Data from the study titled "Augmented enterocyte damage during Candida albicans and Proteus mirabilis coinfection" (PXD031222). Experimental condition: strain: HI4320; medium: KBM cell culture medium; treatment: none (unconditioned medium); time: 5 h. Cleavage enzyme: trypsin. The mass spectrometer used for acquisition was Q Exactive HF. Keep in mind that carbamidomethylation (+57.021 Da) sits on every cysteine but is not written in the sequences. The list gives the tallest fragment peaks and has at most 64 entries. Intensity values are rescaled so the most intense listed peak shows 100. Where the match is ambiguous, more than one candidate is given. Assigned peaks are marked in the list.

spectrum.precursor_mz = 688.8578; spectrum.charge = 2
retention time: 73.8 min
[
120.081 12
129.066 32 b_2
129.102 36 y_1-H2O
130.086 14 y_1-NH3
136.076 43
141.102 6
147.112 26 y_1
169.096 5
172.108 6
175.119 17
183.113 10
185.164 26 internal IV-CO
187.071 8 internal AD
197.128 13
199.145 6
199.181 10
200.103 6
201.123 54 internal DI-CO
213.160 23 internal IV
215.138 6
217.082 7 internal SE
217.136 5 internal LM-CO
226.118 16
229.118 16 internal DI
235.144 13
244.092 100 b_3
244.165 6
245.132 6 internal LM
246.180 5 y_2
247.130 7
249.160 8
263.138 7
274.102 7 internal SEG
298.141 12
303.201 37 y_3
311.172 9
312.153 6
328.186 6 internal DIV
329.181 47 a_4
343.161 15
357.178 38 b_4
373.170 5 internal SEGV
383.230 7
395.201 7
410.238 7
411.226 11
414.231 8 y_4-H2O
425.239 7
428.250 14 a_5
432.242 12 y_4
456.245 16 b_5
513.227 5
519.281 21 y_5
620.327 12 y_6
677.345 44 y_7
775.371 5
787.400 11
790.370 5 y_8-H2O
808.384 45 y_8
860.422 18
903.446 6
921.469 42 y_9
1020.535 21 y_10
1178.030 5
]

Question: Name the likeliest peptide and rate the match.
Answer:
  GADIVLMGTSEGVK - 0.99

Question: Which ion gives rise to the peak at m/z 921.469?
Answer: At m/z 921.469 the ion is y_9, which denotes the last 9 residues (LMGTSEGVK), charge 1+.

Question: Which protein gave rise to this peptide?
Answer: Ribose-5-phosphate isomerase A (rpiA, B4F0Q0, Proteus mirabilis), residues 202 to 215.

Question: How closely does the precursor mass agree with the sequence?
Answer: theoretical_mz=688.8581; error=-0.5 ppm.